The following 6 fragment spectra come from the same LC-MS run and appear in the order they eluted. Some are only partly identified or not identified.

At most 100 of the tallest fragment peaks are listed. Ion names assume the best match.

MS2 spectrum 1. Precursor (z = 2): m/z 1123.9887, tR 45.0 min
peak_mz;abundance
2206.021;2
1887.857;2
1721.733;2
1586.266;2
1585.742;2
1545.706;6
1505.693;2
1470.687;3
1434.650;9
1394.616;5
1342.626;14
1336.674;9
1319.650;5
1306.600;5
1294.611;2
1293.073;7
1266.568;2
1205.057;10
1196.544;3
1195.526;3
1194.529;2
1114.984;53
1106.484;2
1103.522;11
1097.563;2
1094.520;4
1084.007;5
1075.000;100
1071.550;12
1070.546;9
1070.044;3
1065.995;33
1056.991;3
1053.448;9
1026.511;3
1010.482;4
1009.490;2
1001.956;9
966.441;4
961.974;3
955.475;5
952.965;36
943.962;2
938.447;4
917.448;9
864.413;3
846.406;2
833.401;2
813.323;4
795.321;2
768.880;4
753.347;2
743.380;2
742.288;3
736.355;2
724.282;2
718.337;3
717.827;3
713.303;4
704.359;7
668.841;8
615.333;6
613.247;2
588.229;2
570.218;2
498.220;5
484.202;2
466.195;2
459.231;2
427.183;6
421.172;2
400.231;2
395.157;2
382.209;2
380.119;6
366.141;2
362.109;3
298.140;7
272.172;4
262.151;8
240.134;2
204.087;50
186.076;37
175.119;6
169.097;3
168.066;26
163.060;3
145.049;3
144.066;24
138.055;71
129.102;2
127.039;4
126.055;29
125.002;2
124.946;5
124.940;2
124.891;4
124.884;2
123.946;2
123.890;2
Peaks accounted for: 175.119 (y1) | 262.151 (y2) | 713.303 (y5) | 1053.448 (y9) | 1195.526 (y11) | 1266.568 (y12) | 1434.650 (y14) | 717.827 (y14++) | 1505.693 (y15) | 753.347 (y15++) | 966.441 (y19++) | 1001.956 (y20++) | 484.202 (b5) | 613.247 (b6) | 742.288 (b7) | 813.323 (b8) | 1194.529 (b13) | 459.231 (y4-H3PO4) | 615.333 (y5-H3PO4) | 955.475 (y9-H3PO4) | 1026.511 (y10-H3PO4) | 1106.484 (y10-H2O) | 1336.674 (y14-H3PO4) | 668.841 (y14-H3PO4++) | 704.359 (y15-H3PO4++) | 768.880 (y16-H3PO4++) | 833.401 (y17-H3PO4++) | 917.448 (y19-H3PO4++) | 952.965 (y20-H3PO4++) | 1010.482 (y21-H3PO4++) | 395.157 (b4-H2O) | 466.195 (b5-H2O) | 724.282 (b7-H2O) | 795.321 (b8-H2O) | 1887.857 (b20-H3PO4) | 1075.000 (p-H3PO4++) | 1114.984 (p-H2O++) | 169.097 (internal AP) | 240.134 (internal APA) | 298.140 (internal PAE) | 382.209 (internal PAAAA) | 427.183 (internal PAEE) | 498.220 (internal PAEEA)
Candidate sequences:
1. EDAPAEEAPAAAAPAGDRQS(ph)SR - probable, 90%
2. EDAPAEEAPAAAAPAGDRQSS(ph)R - unlikely, 5%
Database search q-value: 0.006; Measured neutral mass: 2245.963 Da; Residues whose order the peaks leave open: E1-D2, P4-A5, P9-A10, P14-D17, R18-S20

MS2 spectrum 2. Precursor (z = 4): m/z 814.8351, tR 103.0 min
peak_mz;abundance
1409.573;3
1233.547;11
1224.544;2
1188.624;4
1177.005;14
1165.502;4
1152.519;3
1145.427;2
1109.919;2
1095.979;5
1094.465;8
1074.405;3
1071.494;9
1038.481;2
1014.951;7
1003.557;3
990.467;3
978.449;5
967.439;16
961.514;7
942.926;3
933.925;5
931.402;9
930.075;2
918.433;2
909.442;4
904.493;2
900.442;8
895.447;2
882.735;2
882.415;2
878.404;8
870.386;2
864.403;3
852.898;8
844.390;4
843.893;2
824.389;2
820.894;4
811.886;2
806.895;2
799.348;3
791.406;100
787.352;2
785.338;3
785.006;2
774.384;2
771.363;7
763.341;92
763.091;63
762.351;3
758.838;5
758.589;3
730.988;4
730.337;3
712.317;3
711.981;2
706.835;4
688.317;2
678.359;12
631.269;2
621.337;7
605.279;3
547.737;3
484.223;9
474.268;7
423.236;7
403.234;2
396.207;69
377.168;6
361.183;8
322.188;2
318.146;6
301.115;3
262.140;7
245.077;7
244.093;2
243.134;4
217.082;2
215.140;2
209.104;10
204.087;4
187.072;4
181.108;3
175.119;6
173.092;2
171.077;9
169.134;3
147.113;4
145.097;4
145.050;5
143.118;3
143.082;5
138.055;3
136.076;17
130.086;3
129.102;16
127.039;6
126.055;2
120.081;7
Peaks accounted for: no assignments
Candidate sequences: no confident match
Measured neutral mass: 3255.311 Da

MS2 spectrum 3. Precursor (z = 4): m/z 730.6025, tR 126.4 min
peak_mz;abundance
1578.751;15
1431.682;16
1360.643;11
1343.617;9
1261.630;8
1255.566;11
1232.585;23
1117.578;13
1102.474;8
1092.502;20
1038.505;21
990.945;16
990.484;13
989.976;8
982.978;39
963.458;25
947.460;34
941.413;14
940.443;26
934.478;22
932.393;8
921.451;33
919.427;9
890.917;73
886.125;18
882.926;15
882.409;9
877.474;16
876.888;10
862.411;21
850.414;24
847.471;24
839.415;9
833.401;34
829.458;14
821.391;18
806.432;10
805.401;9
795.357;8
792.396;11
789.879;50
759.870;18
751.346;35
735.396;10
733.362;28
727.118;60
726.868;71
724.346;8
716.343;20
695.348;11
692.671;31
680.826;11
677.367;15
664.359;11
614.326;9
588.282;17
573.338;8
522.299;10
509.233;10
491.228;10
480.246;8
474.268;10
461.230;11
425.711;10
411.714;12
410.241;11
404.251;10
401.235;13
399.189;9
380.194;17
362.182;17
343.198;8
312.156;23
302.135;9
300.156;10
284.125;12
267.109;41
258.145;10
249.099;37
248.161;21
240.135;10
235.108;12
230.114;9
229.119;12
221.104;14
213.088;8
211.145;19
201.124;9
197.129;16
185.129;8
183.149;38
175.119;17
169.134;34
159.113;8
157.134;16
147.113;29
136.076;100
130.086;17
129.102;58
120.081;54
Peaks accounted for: 147.113 (y1) | 664.359 (y6) | 735.396 (y7) | 806.432 (y8) | 588.282 (b4) | 751.346 (b5) | 850.414 (b6) | 425.711 (b6++) | 921.451 (b7) | 461.230 (b7++) | 129.102 (y1-H2O) | 130.086 (y1-NH3) | 258.145 (y2-H2O) | 410.241 (b3-H2O) | 230.114 (internal AAS) | 300.156 (internal ALD) | 120.081 (imm. F) | 136.076 (imm. Y)
Candidate sequences:
1. (cam)-EKLC(cam)YVALDFEQEMQTAAASTSLEK - unlikely, 35%
Measured neutral mass: 2918.381 Da

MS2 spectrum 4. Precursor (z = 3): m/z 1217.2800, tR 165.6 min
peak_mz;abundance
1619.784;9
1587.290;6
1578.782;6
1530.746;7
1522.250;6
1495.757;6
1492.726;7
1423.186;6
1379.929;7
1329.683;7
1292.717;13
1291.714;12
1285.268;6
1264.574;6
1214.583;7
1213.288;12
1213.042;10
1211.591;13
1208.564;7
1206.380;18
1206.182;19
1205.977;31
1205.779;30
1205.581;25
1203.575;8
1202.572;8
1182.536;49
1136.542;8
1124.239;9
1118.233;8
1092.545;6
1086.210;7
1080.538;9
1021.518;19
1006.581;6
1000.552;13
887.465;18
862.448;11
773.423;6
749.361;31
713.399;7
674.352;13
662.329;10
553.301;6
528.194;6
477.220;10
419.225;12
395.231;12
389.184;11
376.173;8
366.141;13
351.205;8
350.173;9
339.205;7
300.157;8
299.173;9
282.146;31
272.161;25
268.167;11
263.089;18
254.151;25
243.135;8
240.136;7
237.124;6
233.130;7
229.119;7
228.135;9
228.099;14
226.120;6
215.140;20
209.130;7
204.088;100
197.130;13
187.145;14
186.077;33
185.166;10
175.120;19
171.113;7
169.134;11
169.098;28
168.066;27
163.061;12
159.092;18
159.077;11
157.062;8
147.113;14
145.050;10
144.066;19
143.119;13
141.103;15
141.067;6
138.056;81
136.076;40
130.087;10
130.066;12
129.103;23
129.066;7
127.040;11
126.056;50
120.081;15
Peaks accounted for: 263.089 (y2) | 376.173 (y3) | 477.220 (y4) | 300.157 (b2) | 1423.186 (b26++) | 1530.746 (b29++) | 1587.290 (b30++) | 282.146 (b2-H2O) | 395.231 (b3-H2O) | 553.301 (b5-H2O) | 1578.782 (b30-NH3++) | 159.077 (a1) | 272.161 (a2) | 1211.591 (p-NH3+++)
Candidate sequences:
1. (cam)-EILGTAQSVGC(cam)TVEGRPPHDLIDDINSGALTIDE - unlikely, 15%
2. E(cam)ILGTAQSVGC(cam)TVEGRPPHDLIDDINSGALTIDE - unlikely, 10%
Measured neutral mass: 3648.818 Da

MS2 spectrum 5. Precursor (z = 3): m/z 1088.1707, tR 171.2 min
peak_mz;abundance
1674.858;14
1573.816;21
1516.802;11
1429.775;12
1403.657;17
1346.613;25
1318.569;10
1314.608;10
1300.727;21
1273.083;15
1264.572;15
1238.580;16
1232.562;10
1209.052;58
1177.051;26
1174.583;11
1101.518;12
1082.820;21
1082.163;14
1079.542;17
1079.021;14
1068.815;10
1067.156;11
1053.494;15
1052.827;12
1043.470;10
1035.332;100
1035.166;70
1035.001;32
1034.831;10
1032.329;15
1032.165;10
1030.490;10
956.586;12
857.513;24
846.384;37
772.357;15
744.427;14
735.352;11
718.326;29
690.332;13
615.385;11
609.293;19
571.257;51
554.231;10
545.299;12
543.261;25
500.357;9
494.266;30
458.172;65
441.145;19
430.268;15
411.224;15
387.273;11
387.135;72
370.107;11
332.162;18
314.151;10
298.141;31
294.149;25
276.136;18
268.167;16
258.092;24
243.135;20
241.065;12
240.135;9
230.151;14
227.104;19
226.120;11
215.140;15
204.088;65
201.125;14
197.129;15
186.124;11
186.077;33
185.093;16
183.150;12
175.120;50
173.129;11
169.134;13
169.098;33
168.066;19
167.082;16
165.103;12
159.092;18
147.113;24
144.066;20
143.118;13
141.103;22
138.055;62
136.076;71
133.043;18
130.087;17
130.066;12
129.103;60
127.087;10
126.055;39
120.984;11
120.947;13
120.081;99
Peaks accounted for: 147.113 (y1) | 294.149 (y2) | 494.266 (y4) | 609.293 (y5) | 772.357 (y6) | 1101.518 (y9) | 1238.580 (y10) | 1043.470 (y18++) | 1209.052 (y21++) | 1273.083 (y22++) | 1346.613 (y23++) | 258.092 (b2) | 387.135 (b3) | 458.172 (b4) | 571.257 (b5) | 718.326 (b6) | 846.384 (b7) | 129.103 (y1-H2O) | 130.087 (y1-NH3) | 230.151 (y2-CH4SO) | 276.136 (y2-H2O) | 430.268 (y4-CH4SO) | 545.299 (y5-CH4SO) | 1174.583 (y10-CH4SO) | 1177.051 (y21-CH4SO++) | 1264.572 (y22-NH3++) | 1314.608 (y23-CH4SO++) | 133.043 (a1) | 543.261 (a5) | 690.332 (a6) | 1082.163 (p-H2O+++) | 298.141 (internal PEA) | 314.151 (internal PSF-H2O) | 332.162 (internal PSF) | 411.224 (internal PEAL) | 120.081 (imm. F) | 136.076 (imm. Y)
Candidate sequences:
1. C(cam)PEALFQPSFLGMESC(cam)GIHETVYN(deam)SIM(ox)K - confident, 99%
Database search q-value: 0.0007; Measured neutral mass: 3261.490 Da; Residues whose order the peaks leave open: C1-P2, P8-F10, L11-I18, E20-V22, S25-I26

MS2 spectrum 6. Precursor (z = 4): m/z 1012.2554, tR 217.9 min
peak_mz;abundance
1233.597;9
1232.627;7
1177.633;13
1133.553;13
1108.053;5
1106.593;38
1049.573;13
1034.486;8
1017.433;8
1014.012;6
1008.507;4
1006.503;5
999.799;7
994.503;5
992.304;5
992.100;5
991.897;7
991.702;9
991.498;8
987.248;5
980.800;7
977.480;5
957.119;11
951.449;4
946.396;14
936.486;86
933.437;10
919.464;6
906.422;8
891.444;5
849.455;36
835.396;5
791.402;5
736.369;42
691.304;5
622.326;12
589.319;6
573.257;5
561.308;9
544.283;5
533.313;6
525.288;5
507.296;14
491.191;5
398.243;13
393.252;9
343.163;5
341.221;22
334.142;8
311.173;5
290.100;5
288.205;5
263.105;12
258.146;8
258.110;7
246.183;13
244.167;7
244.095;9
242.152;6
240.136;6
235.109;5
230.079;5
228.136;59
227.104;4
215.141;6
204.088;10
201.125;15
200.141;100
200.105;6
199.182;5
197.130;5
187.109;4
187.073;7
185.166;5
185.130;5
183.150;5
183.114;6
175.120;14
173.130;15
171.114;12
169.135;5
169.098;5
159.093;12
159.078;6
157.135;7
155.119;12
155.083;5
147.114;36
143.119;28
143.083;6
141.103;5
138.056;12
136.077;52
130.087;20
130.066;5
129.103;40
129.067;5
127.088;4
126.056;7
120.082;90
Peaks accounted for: 147.114 (y1) | 246.183 (y2) | 393.252 (y3) | 197.130 (y3++) | 507.296 (y4) | 622.326 (y5) | 736.369 (y6) | 849.455 (y7) | 936.486 (y8) | 1049.573 (y9) | 525.288 (y9++) | 1106.593 (y10) | 1177.633 (y11) | 589.319 (y11++) | 228.136 (b2) | 341.221 (b3) | 398.243 (b4) | 561.308 (b5) | 791.402 (b7) | 906.422 (b8) | 1034.486 (b9) | 1133.553 (b10) | 1232.627 (b11) | 129.103 (y1-H2O) | 130.087 (y1-NH3) | 919.464 (y8-NH3) | 994.503 (y19-H2O++) | 200.141 (a2) | 533.313 (a5) | 129.067 (internal AG) | 143.083 (internal AA) | 143.119 (internal LG-CO) | 159.078 (internal DA-CO) | 169.098 (internal VS-H2O) | 171.114 (internal LG) | 173.130 (internal SI-CO) | 183.114 (internal SI-H2O) | 187.073 (internal DA) | 187.109 (internal VS) | 200.105 (internal AAG) | 201.125 (internal SI) | 230.079 (internal ND) | 235.109 (internal DF-CO) | 240.136 (internal GIS-H2O) | 242.152 (internal AGI) | 244.095 (internal DQ) | 258.110 (internal DAA) | 258.146 (internal GIS) | 263.105 (internal DF) | 290.100 (internal SSD) | 334.142 (internal FDA) | 343.163 (internal DQV) | 491.191 (internal NDNF) | 120.082 (imm. F) | 136.077 (imm. Y)
Candidate sequences:
1. (cam)-GILGYTEDQVVSSDFIGDSHSSIFDAAAGISLNDNFVK - likely, 70%
Measured neutral mass: 4044.992 Da

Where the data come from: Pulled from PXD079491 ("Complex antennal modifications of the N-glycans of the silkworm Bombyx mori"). Sample organism: Bombyx mori. The study characterises the N-glycome and N-glycoproteome of the silkworm Bombyx mori larvae and pupae, including virus-susceptible and virus-resistant strains, and finds glucuronylated and phosphorylcholine-modified glycans. The deposited run is a HILIC-enriched tryptic glycopeptide sample used to identify which proteins carry these glycans. Recorded for this sample: extract: HILIC glycopeptide enrichment, trypsin in-solution digest. Proteins were cut into peptides with trypsin. Fragmentation was carried out by HCD, with Q Exactive HF as the instrument.